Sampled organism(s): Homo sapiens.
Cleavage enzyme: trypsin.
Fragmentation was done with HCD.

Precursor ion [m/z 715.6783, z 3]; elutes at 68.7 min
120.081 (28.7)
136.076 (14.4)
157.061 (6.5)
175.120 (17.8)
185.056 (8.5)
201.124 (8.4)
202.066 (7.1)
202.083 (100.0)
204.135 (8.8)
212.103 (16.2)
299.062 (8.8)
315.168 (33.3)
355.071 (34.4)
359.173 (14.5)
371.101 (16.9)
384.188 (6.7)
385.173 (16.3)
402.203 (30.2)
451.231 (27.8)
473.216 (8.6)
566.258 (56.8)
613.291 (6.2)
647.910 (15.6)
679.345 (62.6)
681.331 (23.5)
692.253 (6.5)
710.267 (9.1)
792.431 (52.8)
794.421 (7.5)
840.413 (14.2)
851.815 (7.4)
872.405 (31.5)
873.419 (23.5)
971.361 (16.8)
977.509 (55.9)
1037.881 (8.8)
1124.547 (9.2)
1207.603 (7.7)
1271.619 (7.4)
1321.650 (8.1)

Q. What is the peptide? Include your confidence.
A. SNISPNFNFM[Oxidation]GQLLDFER (confidence 0.99)

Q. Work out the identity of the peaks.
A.
| m/z | ion |
|---|---|
| 120.081 | immonium F |
| 175.120 | y_1 |
| 185.056 | b_2-NH3 |
| 201.124 | internal IS |
| 202.083 | b_2 |
| 212.103 | internal PN |
| 315.168 | b_3 |
| 359.173 | internal PNF |
| 384.188 | b_4-H2O |
| 385.173 | b_4-NH3 |
| 402.203 | b_4 |
| 451.231 | y_3 |
| 473.216 | internal PNFN |
| 566.258 | y_4 |
| 613.291 | b_6 |
| 679.345 | y_5 |
| 792.431 | y_6 |
| 977.509 | y_8 |
| 1124.547 | y_9 |
| 1271.619 | y_10 |

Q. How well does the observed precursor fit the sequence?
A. We calculate m/z 715.6738, so the error is +6.2 ppm.

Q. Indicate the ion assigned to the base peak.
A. The peak at m/z 202.083 belongs to b_2, i.e. the first 2 residues (SN), charge 1+.

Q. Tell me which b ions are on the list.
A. b2, b3, b4 and b6.

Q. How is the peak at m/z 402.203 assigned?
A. What appears at m/z 402.203 is b_4, namely the first 4 residues (SNIS), charge 1+.